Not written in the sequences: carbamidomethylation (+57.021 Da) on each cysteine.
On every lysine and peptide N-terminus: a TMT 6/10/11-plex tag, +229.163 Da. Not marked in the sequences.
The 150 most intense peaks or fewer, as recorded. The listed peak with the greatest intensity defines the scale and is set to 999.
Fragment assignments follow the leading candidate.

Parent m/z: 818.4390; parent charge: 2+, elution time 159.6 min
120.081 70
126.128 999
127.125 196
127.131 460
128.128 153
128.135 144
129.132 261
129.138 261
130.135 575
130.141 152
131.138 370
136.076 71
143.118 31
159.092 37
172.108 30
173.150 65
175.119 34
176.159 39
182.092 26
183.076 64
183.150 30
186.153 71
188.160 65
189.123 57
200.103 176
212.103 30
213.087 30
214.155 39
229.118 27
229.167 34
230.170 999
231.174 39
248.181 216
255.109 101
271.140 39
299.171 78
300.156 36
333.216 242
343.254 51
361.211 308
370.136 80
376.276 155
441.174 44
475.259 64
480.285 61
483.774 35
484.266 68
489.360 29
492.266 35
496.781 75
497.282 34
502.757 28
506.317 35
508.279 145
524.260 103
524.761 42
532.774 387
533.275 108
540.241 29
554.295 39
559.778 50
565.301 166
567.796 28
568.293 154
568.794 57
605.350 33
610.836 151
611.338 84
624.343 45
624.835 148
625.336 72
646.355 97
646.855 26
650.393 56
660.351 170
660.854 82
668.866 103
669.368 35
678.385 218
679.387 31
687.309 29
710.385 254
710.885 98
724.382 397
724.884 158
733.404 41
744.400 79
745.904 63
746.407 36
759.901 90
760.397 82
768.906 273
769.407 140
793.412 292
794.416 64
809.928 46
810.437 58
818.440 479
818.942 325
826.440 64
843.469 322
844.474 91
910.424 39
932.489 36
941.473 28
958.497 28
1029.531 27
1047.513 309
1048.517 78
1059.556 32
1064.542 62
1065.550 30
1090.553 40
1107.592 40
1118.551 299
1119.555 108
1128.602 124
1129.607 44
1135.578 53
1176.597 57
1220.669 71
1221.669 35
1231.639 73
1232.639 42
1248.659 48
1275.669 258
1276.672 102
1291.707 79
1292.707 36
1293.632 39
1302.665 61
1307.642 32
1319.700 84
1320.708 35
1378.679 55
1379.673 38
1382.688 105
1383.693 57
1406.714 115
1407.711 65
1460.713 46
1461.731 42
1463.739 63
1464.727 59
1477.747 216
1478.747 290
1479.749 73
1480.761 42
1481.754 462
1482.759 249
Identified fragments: 189.123 y2 +AV | 843.469 y8 | 958.497 y9 +D | 1128.602 y11 +GI | 1275.669 y12 +F | 361.211 b1 +M | 508.279 b2 +F | 565.301 b3 +G | 678.385 b4 +I | 793.412 b5 +D | 475.259 b6(2+) +R | 1064.542 b7 +D | 532.774 b7(2+) | 1135.578 b8 +A | 568.293 b8(2+) | 1248.659 b9 +I | 624.835 b9(2+) | 1319.700 b10 +A | 660.351 b10(2+) | 724.382 b11(2+) +Q | 759.901 b12(2+) +A | 299.171 y3-H2O | 300.156 y3-NH3 | 826.440 y8-NH3 | 941.473 y9-NH3 | 932.489 b6-NH3 | 1047.513 b7-NH3 | 524.260 b7-NH3(2+) | 1118.551 b8-NH3 | 559.778 b8-NH3(2+) | 1231.639 b9-NH3 | 1302.665 b10-NH3 | 333.216 a1 | 480.285 a2 | 650.393 a4 | 1220.669 a9 | 1291.707 a10 | 809.928 precursor-NH3(2+) | 818.440 precursor(2+) | 172.108 int AQ-CO | 200.103 int AQ | 229.118 int ID | 271.140 int AQA | 120.081 imm. F | 230.170 whole tag | 126.128 tag reporter | 127.125 tag reporter | 127.131 tag reporter | 128.128 tag reporter | 128.135 tag reporter | 129.132 tag reporter | 129.138 tag reporter | 130.135 tag reporter | 130.141 tag reporter | 131.138 tag reporter | 231.174 whole tag iso1 | 524.761 b7-NH3(2+) iso1 | 533.275 b7(2+) iso1 | 568.794 b8(2+) iso1 | 625.336 b9(2+) iso1 | 660.854 b10(2+) iso1 | 679.387 b4 iso1 | 724.884 b11(2+) iso1 | 760.397 b12(2+) iso1 | 794.416 b5 iso1 | 818.942 precursor(2+) iso1 | 844.474 y8 iso1 | 1048.517 b7-NH3 iso1 | 1065.550 b7 iso1 | 1119.555 b8-NH3 iso1 | 1129.607 y11 iso1 | 1221.669 a9 iso1 | 1232.639 b9-NH3 iso1 | 1276.672 y12 iso1 | 1292.707 a10 iso1 | 1320.708 b10 iso1
Candidate sequences: {"MFGIDRDAIAQAV": 0.99}
Modified residues: only the fixed ones
Formula: C69[13C]4H119N18[15N]O21S
Precursor mass error: -1.1 ppm
Explained intensity: 68%
Backbone bonds with an ion: 12 of 12
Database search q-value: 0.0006
Taxon: Homo sapiens
Termini: one end was not made by the enzyme
Order not fixed by the main ion series: none

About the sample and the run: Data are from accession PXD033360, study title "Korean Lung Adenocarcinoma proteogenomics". The material is from Homo sapiens. Recorded for this sample: material: lung tissue; clinical group: never-smoker lung adenocarcinoma without EGFR or ALK alteration; extract: tryptic peptides, high-pH reversed-phase fraction, global proteome; fraction: 4. Proteins were proteolysed with trypsin. Spectra were acquired by HCD fragmentation; the instrument was Q Exactive.